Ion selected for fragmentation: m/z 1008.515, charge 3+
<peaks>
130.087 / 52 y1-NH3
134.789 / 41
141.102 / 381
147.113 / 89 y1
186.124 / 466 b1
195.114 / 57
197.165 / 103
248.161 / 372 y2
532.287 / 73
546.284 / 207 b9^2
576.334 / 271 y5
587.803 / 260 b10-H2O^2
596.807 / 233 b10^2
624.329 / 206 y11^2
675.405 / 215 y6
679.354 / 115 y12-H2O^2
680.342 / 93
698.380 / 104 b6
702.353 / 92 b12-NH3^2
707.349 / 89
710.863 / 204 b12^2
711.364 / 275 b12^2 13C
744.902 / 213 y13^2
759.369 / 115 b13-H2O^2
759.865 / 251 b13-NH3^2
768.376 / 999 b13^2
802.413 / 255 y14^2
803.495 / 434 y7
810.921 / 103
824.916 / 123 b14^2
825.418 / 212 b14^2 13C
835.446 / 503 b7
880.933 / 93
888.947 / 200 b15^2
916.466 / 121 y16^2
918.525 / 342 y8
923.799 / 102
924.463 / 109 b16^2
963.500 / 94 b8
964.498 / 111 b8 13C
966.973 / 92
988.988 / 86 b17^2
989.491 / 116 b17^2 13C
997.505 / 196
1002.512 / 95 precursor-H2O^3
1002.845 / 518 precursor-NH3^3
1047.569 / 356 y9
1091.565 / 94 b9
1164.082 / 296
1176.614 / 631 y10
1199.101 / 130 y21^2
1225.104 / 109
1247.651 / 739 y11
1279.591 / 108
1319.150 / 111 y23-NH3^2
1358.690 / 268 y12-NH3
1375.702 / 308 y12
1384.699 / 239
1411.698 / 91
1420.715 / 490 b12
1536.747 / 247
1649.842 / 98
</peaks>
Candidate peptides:
1. (cam)-KALQEAHQQTLDDLQAEEDKVNTLTK (0.85)
Molecular formula: C127H211N37O48 | Share of listed intensity explained: 81% | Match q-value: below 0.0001 | Neutral mass: 3022.523 Da | Residues whose order the peaks leave open: A2-E5, L11-D12, N22-L24

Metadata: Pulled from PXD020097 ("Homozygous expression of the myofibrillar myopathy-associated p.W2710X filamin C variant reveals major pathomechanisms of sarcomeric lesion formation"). Source species: Mus musculus. Sample conditions: material: soleus muscle fiber sarcoplasm, laser-microdissected; extract: tryptic digest. Protease for the digest: trypsin. Data acquired on Q Exactive.